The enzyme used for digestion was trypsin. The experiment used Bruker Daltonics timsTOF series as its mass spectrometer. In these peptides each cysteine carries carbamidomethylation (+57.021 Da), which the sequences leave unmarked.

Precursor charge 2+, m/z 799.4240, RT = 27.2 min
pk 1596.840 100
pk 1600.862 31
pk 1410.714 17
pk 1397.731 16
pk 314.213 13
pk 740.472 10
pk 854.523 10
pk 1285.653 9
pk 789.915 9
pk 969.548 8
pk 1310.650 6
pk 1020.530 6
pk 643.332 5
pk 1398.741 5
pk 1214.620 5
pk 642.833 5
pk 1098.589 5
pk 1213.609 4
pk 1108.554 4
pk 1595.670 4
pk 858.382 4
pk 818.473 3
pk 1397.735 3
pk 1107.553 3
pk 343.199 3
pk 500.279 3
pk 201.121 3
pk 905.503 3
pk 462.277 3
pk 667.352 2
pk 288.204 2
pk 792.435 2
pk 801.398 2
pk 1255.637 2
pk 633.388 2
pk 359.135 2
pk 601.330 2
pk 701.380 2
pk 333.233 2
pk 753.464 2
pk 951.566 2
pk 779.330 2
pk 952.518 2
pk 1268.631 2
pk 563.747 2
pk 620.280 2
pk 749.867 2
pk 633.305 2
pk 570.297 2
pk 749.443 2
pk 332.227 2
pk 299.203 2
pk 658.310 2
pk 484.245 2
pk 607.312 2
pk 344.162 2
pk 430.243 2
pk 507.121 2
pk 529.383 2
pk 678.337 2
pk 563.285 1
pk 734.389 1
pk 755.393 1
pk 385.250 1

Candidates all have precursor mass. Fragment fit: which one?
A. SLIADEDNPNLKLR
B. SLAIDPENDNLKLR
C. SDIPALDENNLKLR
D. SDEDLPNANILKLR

A. A count of matched b and y ions gives 16 for A, 10 for B, 4 for C and 3 for D.

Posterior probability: 0.99
Ion assignments:
- 201.121: b2
- 288.204: y2
- 314.213: b3
- 385.250: b4
- 500.279: b5
- 529.383: y4
- 607.312: y10 2+
- 642.833: y11 2+
- 643.332: y11 2+ iso1
- 740.472: y6
- 854.523: y7
- 858.382: b8
- 952.518: y8-NH3
- 969.548: y8
- 1098.589: y9
- 1213.609: y10
- 1214.620: y10 iso1
- 1310.650: b12
- 1397.735: y12